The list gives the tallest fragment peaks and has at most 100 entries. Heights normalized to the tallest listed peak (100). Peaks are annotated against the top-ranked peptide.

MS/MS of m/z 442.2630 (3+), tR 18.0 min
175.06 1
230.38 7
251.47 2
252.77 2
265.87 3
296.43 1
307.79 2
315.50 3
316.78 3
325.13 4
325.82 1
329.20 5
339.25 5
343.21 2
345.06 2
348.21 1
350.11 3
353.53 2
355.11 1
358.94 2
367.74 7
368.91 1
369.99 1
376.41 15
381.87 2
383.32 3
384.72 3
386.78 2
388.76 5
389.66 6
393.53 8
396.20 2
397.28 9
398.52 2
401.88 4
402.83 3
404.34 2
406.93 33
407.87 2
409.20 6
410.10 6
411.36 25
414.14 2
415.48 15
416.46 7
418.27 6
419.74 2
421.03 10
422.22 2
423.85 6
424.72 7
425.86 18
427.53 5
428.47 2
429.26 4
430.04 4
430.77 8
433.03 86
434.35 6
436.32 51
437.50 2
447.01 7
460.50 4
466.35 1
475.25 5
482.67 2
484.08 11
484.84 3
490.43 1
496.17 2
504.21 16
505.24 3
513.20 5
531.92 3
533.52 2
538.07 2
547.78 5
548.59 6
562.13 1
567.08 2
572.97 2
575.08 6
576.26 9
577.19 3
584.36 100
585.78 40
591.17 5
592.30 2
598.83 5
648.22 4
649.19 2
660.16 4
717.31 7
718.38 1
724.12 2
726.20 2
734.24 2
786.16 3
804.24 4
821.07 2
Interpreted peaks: y1 (376.41), y2 (433.03), y3 (504.21), y5 (648.22), b6++ (411.36), p-H2O+++ (436.32), y3 iso1 (505.24)
Best match: (+229.16)-RGSFGSAGK(+229.16)
Conf.: near certain
Molecular formula: C52[13C]8H99N15[15N]2O16
Monoisotopic mass: 1323.7665 Da
Matched intensity: 28%
Protein match: Echinoderm microtubule-associated protein-like 6 (Eml6, Q5SQM0)
Protein's organism: Mus musculus

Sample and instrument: Taxonomy: Mus musculus. Protease for the digest: trypsin. Ions fragmented via CID. MS2 resolution: low (0.5 m/z tolerance).